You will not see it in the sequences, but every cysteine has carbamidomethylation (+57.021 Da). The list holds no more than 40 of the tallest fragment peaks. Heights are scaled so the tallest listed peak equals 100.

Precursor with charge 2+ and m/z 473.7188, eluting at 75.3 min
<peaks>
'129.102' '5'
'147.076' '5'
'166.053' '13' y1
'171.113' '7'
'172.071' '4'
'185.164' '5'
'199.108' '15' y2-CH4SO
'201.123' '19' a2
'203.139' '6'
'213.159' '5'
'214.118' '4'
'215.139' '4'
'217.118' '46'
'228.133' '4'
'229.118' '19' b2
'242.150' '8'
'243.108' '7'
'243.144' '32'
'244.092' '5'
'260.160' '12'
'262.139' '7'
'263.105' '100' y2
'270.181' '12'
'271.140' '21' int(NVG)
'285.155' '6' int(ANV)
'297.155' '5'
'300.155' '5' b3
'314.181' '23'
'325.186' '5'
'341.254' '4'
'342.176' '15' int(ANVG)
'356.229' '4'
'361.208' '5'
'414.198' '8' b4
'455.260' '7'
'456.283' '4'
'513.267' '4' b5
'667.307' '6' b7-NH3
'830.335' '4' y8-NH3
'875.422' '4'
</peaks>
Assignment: VEANVGNPM(ox)
P(correct): 0.99
PTMs: oxidation on M9 | Precursor error: +0.5 ppm | Matched intensity: 49% | Protein match: Elongation factor G (fusA, A0A0V8RY34) | Species: Schaalia odontolytica | Precursor neutral mass: 945.423 Da | Specificity: one end was not made by the enzyme

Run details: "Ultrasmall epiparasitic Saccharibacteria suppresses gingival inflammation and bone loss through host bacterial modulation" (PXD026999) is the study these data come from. The sample was prepared from Schaalia odontolytica. Experimental condition: material: cell wall; medium: brain heart infusion (BHI) broth; time: 24 h growth; extract: mutanolysin-released cell wall proteins. For digestion, trypsin was used. What were the spectra measured on? Orbitrap Fusion.